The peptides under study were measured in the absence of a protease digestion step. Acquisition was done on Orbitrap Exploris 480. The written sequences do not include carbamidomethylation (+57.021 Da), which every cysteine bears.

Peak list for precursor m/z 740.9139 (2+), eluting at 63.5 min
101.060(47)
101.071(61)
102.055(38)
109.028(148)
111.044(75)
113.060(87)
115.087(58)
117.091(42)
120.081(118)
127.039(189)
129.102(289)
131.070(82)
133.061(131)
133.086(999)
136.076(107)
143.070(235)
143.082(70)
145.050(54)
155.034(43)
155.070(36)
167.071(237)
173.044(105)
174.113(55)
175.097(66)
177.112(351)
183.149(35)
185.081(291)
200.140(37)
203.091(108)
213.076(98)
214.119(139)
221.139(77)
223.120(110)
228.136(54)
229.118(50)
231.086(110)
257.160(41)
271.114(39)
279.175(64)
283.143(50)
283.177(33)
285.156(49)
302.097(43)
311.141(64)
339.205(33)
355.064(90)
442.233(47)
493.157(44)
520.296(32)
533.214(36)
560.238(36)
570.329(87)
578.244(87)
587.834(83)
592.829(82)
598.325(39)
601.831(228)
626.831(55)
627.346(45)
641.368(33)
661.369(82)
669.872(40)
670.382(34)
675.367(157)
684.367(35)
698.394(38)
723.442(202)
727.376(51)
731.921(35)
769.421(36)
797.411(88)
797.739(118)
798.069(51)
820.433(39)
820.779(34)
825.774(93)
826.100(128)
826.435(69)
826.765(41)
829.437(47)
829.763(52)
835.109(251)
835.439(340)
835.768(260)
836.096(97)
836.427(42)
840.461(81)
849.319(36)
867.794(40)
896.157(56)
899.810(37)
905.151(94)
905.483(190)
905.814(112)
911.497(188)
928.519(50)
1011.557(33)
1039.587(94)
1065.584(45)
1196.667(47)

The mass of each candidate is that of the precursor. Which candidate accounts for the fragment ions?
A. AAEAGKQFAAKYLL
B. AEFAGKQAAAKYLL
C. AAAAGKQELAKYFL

(C)
Matched b and y ions per candidate: 3 for A, 1 for B and 18 for C.

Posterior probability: 0.99
Ion assignments:
279.175 → y2
442.233 → y3
570.329 → y4
641.368 → y5
1011.557 → y8
1196.667 → y10
669.872 → y12^2
143.082 → b2
214.119 → b3
285.156 → b4
598.325 → b7
727.376 → b8
840.461 → b9
911.497 → b10
1039.587 → b11
520.296 → b11^2
601.831 → b12^2
675.367 → b13^2
661.369 → y12-NH3^2
592.829 → b12-H2O^2
115.087 → a2
257.160 → a4
101.071 → Imm-Q
102.055 → Imm-E
120.081 → Imm-F
136.076 → Imm-Y